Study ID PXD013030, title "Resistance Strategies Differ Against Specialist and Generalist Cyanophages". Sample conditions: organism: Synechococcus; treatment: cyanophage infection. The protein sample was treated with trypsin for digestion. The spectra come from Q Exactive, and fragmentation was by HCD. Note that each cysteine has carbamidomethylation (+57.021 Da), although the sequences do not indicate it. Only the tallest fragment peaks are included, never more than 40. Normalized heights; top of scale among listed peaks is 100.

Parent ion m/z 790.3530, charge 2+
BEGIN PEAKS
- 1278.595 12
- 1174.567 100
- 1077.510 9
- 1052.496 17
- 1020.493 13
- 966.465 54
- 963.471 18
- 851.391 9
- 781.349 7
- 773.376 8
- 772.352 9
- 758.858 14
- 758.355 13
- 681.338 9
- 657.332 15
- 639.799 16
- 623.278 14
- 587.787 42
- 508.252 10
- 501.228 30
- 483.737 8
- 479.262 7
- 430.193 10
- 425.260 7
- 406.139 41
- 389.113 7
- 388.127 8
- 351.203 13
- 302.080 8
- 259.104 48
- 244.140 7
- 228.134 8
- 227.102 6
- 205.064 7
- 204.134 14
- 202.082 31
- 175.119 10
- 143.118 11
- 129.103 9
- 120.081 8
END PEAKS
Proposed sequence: NSGM[Oxidation]PGGPGQAMQFGK
Probability correct: 0.99
Not ruled out: none
Mods: oxidation on M4
Formula: C65H102N20O22S2
Calculated mass: 1578.6919 Da
Mass error: -0.3 ppm
Explained intensity: 61%
Labelled peaks:
BEGIN PEAKS
- 1278.595 12 unknown
- 1174.567 100 y12
- 1077.510 9 y11
- 1052.496 17 unknown
- 1020.493 13 y10
- 966.465 54 unknown
- 963.471 18 y9
- 851.391 9 unknown
- 781.349 7 p-H2O^2+
- 773.376 8 unknown
- 772.352 9 unknown
- 758.858 14 p-CH4SO^2+ M+1
- 758.355 13 p-CH4SO^2+
- 681.338 9 y6
- 657.332 15 unknown
- 639.799 16 unknown
- 623.278 14 unknown
- 587.787 42 y12^2+
- 508.252 10 unknown
- 501.228 30 unknown
- 483.737 8 unknown
- 479.262 7 y4
- 430.193 10 unknown
- 425.260 7 unknown
- 406.139 41 b4
- 389.113 7 b4-NH3
- 388.127 8 b4-H2O
- 351.203 13 y3
- 302.080 8 unknown
- 259.104 48 b3
- 244.140 7 unknown
- 228.134 8 unknown
- 227.102 6 unknown
- 205.064 7 int. GM[Oxidation]
- 204.134 14 y2
- 202.082 31 b2
- 175.119 10 unknown
- 143.118 11 unknown
- 129.103 9 y1-H2O
- 120.081 8 F immonium
END PEAKS